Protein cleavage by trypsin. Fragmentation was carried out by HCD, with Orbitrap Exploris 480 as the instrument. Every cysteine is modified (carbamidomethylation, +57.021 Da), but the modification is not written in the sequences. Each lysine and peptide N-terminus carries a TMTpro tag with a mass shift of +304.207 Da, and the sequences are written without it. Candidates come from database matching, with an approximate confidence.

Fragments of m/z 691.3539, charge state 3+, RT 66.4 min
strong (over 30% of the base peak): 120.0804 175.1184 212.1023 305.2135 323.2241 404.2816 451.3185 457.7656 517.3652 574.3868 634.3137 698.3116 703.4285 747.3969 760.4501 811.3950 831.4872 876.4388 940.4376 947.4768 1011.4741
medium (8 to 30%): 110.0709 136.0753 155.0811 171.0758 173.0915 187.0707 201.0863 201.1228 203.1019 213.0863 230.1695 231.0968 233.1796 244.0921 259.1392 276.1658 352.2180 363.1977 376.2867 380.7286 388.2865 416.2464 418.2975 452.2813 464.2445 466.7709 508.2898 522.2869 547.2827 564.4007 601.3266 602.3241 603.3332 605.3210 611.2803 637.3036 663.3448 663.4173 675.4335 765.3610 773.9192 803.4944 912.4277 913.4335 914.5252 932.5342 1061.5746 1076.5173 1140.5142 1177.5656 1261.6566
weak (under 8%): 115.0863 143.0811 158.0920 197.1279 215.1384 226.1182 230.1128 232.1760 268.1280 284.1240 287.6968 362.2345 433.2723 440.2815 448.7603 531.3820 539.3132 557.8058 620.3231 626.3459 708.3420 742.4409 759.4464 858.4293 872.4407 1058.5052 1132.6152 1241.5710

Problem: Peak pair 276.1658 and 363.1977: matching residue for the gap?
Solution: The gap comes to 87.0319. The residue that fits is serine (S), residue mass 87.0320.

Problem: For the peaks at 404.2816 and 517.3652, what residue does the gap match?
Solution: The spacing comes out at 113.0836. That corresponds to leucine or isoleucine (L/I), residue mass 113.0841.

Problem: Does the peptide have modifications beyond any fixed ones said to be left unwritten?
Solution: Yes. What should be reported: oxidation on M13.

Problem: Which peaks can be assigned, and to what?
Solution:
158.0920	y1-NH3
175.1184	y1
212.1023	internal GAT-H2O
230.1128	internal GAT
244.0921	internal GEG
259.1392	y2-NH3
276.1658	y2
305.2135	cleaved tag
363.1977	y3
376.2867	a1
404.2816	b1
464.2445	y4
517.3652	b2
547.2827	y5-CH4SO
574.3868	b3
611.2803	y5
634.3137	y6-CH4SO
675.4335	a4
698.3116	y6
703.4285	b4
742.4409	b5-H2O
747.3969	y7-CH4SO
760.4501	b5
803.4944	a6
811.3950	y7
831.4872	b6
876.4388	y8-CH4SO
914.5252	b7-H2O
932.5342	b7
940.4376	y8
947.4768	y9-CH4SO
1011.4741	y9
1061.5746	b8
1076.5173	y10-CH4SO
1132.6152	b9
1140.5142	y10
1177.5656	y11-CH4SO
1241.5710	y11
1261.6566	b10

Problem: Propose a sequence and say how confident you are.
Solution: VLGEGATEAEISM[Oxidation]TSTR, 99%